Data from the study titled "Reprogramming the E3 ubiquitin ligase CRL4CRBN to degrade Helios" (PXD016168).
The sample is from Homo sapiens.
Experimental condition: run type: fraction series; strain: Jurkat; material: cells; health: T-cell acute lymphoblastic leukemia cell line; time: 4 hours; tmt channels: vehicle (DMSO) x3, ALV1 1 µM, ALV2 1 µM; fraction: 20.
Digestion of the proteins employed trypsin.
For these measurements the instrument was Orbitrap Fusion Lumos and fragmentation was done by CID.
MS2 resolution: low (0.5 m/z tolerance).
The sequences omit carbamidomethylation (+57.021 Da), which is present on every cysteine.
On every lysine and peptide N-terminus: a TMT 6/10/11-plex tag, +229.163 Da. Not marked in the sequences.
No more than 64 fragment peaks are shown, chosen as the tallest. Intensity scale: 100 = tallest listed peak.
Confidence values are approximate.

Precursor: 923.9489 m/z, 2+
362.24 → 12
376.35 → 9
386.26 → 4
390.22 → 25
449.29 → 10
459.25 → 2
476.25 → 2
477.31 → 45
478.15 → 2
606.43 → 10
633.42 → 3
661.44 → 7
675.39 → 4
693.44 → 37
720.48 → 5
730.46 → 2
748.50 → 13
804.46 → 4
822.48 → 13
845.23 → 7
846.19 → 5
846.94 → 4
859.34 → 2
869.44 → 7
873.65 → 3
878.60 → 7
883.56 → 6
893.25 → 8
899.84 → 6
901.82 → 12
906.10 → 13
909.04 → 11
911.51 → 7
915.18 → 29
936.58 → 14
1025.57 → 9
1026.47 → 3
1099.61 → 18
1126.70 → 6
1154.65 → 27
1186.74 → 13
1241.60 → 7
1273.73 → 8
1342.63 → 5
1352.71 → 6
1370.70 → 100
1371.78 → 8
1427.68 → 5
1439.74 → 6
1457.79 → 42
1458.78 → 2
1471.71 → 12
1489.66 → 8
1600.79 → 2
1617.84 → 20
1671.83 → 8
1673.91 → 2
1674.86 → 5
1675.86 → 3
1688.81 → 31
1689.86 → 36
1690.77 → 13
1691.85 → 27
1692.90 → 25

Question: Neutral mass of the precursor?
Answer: M = (m/z − 1.00728) × 2 = 1845.883 Da.

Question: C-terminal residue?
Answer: Lysine, written K.

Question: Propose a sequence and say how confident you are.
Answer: CSPSSYNESETK
Probability correct: 0.99

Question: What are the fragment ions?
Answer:
1370.70,y10
477.31,b2 or y2
1457.79,y11
693.44,y4
915.18,precursor-H2O 2+
1154.65,b8
390.22,b1
1099.61,y7
936.58,y6
748.50,b5
1186.74,y8
822.48,y5
362.24,a1
1471.71,b11
449.29,a2
606.43,y3
376.35,y1
1025.57,b7
1273.73,y9
1371.78,y10 iso1
661.44,b4
1241.60,b9
911.51,b6
883.56,a6
1439.74,y11-H2O
1342.63,a10
804.46,y5-H2O
675.39,y4-H2O
633.42,a4
1026.47,b7 iso1
459.25,b2-H2O
730.46,b5-H2O
1458.78,y11 iso1

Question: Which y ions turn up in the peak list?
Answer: y1, y3, y4, y5, y6, y7, y8, y9, y10 and y11.